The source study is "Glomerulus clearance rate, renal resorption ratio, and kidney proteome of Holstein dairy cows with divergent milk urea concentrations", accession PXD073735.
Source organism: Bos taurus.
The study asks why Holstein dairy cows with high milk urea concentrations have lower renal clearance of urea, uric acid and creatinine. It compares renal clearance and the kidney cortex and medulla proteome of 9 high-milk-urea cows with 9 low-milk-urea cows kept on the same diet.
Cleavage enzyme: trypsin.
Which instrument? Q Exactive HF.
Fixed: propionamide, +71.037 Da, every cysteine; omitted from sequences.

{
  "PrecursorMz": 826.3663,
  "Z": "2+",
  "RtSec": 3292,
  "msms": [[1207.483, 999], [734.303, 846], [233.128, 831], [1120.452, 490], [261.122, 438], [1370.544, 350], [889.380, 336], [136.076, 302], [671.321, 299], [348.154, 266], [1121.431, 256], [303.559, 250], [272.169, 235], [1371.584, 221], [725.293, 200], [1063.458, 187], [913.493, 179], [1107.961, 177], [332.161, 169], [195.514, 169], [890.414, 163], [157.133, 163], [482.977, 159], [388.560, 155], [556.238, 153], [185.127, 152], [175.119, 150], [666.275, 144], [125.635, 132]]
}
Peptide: LAPYSGCSMGEYFR (0.99)
Modifications: only the fixed ones
Chemical formula: C73H106N18O22S2
Intensity explained: 70%
From protein: ATP synthase F(1) complex subunit alpha, mitochondrial (ATP5F1A, P19483)
Taxon: Bos taurus
Termini: one end was not made by the enzyme
Order taken from the database: L1-A2, G6-C7, S8-M9, G10-F13
Fragment assignments: 136.08 Imm-Y | 157.13 a2+ | 175.12 y1+ | 185.13 b2+ | 233.13 PY-CO internal | 261.12 PY internal | 332.16 APY internal | 348.15 PYS internal | 671.32 y5+ | 725.29 y12-H2O++ | 734.30 y12++ | 889.38 y7+ | 1120.45 y9+ | 1207.48 y10+ | 1370.54 y11+